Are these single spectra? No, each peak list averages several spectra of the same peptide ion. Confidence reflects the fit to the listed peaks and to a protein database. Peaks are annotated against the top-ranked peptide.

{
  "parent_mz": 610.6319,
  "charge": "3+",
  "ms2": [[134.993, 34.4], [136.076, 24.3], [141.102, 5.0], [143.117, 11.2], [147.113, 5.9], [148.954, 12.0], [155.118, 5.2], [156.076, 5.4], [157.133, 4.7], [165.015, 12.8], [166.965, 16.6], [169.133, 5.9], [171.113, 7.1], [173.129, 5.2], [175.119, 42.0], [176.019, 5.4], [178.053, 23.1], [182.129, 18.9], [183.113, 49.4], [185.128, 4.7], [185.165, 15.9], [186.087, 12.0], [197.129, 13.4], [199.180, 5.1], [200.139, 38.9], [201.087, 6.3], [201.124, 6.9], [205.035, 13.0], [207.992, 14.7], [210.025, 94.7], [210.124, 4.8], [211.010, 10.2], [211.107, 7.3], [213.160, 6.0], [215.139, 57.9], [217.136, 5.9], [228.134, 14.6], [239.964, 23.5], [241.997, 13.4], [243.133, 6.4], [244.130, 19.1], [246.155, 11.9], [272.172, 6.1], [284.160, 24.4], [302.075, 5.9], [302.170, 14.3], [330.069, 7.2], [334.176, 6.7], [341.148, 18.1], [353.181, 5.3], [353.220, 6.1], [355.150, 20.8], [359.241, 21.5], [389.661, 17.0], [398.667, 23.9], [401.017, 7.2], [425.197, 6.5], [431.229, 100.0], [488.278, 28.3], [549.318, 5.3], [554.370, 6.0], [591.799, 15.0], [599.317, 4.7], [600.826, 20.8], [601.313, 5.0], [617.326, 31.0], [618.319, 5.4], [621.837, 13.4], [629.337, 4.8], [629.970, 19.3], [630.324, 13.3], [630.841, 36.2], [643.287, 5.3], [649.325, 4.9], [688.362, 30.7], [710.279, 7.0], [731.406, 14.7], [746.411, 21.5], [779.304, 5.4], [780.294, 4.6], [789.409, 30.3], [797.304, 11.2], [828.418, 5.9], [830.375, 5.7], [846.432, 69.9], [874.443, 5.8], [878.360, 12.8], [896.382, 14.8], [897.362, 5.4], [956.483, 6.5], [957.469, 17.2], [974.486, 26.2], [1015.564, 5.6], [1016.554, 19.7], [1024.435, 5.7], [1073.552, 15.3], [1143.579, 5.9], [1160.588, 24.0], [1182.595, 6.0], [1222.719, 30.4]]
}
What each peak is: 846.432 is y8, 175.119 is y1, 200.139 is a2, 617.326 is y5, 688.362 is y6, 789.409 is y7, 488.278 is y4, 974.486 is y9, 1160.588 is y11, 359.241 is y3, 957.469 is y9-NH3, 1073.552 is y10, 228.134 is b2, 246.155 is y2, 211.107 is b2-NH3, 956.483 is y9-H2O, 618.319 is y5 iso1, 649.325 is y12++, 210.124 is b2-H2O, 599.317 is y5-H2O
Rank 1: QVGLC[Dioxidation]HSVQGTAEELAR - 0.99
Modified residues: dioxidation on C5 | Molecular formula: C74H124N24O28S | Backbone bonds with an ion: 13 of 16 | Protein: Alpha-galactosidase (melA, P06720) | Order not fixed by the main ion series: Q1-V2, G3-C5

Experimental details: Organism of origin: Escherichia coli. The data were collected using HCD fragmentation.